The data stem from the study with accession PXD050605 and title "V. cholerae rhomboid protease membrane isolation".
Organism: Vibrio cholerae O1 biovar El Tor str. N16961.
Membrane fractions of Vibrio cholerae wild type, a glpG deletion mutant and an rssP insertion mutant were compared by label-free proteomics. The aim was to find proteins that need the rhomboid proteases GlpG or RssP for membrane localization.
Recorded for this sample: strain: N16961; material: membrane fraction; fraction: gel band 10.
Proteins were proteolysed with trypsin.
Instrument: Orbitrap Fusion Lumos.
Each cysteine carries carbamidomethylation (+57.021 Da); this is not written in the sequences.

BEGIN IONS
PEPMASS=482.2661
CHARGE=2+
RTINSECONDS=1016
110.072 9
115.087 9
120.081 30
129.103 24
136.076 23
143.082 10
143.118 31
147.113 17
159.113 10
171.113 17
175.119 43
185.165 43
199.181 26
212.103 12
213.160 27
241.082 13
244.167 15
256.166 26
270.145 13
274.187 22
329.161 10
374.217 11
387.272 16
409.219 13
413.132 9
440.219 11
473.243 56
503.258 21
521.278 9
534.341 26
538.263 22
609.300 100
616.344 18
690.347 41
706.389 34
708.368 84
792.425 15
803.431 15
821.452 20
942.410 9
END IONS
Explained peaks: {"y(1)": 175.119, "y(3)": 409.219, "y(4)": 538.263, "y(5)": 609.300, "y(6)": 708.368, "y(7)": 821.452, "b(2)": 143.082, "b(3)": 256.166, "a(2)": 115.087, "VA-CO internal": 143.118, "VA internal": 171.113, "IV-CO internal": 185.165, "IV internal": 213.160, "immonium Y": 136.076}
Candidate peptides:
- AAIVAEYAR (99%)
Mods: none | Formula: C43H70N12O13 | Theoretical neutral mass: 962.5185 Da | Precursor error: -0.9 ppm | Bonds covered: 6 of 8 | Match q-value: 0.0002 | Protein's organism: Vibrio cholerae | Order taken from the database: Y7-A8